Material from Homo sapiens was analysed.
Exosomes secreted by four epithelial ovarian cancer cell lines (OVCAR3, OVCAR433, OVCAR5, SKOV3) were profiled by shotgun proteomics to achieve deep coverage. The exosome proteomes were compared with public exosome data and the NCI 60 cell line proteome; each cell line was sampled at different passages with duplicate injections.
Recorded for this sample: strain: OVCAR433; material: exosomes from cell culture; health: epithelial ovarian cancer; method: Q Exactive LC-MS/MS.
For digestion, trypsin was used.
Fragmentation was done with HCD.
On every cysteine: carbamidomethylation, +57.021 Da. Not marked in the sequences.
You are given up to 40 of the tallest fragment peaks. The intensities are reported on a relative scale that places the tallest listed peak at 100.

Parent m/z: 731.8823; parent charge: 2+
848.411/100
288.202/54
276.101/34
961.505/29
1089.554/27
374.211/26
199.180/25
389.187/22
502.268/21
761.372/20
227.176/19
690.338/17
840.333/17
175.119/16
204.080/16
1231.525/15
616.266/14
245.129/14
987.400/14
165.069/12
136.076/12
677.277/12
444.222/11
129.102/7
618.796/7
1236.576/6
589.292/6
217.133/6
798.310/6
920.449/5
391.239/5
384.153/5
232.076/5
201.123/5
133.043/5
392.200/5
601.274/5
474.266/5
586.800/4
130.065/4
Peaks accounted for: 175.119 is y1 +R, 288.202 is y2 +I, 474.266 is y4 +AD, 589.292 is y5 +D, 690.338 is y6 +T, 761.372 is y7 +A, 848.411 is y8 +S, 961.505 is y9 +I, 1089.554 is y10 +Q, 1236.576 is y11 +M(+15.99), 618.796 is y11++, 227.176 is b2 +LI, 374.211 is b3 +M(+15.99), 502.268 is b4 +Q, 586.800 is y11-CH4SO++, 199.180 is a2, 201.123 is int. IS, 276.101 is int. M(+15.99)Q, 389.187 is int. IM(+15.99)Q
Assignment: LIM(+15.99)QISATDADIR (confidence 0.99)
Matched intensity: 70% | Cleavages seen: 10 of 12 | From protein: Protocadherin Fat 1 (FAT1, Q14517) | Species: Homo sapiens | Neutral mass: 1461.750 Da | Stretches of unproven order: A10-D11